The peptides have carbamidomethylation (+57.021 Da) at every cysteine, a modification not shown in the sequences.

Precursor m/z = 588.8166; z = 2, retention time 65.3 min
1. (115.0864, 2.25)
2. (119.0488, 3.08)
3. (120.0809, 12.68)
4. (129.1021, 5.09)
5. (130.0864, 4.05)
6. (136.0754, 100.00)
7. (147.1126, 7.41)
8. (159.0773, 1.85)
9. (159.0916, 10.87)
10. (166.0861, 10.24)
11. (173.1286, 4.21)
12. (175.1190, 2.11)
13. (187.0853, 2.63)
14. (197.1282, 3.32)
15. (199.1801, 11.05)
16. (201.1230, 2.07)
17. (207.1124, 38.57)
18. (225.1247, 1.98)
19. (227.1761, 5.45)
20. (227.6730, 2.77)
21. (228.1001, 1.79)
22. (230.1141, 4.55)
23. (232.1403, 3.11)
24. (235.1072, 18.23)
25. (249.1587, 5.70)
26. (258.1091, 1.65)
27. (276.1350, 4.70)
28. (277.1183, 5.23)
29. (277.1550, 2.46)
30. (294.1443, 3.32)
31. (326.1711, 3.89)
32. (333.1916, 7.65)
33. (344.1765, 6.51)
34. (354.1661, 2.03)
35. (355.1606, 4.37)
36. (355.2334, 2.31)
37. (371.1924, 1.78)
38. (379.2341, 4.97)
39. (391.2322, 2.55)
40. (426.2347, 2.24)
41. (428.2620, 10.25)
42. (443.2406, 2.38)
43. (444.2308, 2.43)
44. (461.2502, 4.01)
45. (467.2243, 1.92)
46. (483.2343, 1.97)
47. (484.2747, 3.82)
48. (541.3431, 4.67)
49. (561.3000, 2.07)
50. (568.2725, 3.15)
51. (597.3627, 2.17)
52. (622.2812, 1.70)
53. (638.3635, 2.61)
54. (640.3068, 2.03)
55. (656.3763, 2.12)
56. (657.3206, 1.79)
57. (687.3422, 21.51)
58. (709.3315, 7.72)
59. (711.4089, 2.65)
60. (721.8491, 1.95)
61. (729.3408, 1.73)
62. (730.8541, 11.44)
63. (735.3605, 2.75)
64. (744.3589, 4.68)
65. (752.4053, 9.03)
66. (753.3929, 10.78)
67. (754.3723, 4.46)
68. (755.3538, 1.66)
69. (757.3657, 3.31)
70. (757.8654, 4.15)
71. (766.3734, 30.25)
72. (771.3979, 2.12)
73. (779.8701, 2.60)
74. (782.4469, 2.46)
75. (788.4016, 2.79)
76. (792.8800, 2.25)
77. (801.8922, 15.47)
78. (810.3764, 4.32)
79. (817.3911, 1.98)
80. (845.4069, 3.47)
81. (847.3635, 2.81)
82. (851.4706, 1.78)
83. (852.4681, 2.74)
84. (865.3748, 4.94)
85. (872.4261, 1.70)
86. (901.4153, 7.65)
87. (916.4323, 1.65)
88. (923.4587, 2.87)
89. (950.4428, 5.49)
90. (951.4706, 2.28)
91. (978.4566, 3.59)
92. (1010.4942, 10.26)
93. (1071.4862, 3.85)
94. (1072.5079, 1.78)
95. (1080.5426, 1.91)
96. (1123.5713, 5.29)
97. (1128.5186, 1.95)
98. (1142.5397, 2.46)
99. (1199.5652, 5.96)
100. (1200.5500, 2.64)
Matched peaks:
ion	m/z
imm F	120.0809
a(2)	199.1801
y(1)	166.0861
y(8)	950.4428
b(2)	227.1761
y(2)-NH3	277.1183
y(2)-H2O	276.1350
b(4)	484.2747
y(2)	294.1443
b(6)	711.4089
b(7)	782.4469
b(3)	355.2334
b(5)	597.3627
Candidates:
1. LLQELNATQF [highly likely]
Modified residues: none | Chemical formula: C53H85N13O17 | Mass error: +0.0 ppm | Species: Homo sapiens

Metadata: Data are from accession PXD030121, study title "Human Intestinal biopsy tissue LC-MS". The sample is from Homo sapiens. Proteomic analysis of colon biopsy tissue from ulcerative colitis patients, comparing responders and non-responders to infliximab, and severe versus mild disease without infliximab history. The aim is to identify candidate drug targets and predictors of non-response to infliximab. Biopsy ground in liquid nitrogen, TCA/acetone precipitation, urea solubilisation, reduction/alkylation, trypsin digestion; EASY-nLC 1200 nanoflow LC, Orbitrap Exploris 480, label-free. The sample: material: colon biopsy tissue; clinical group: severe ulcerative colitis; treatment: none (no infliximab history). The peptides result from digestion with trypsin. The mass spectrometer used was Orbitrap Exploris 480, with HCD as the fragmentation method.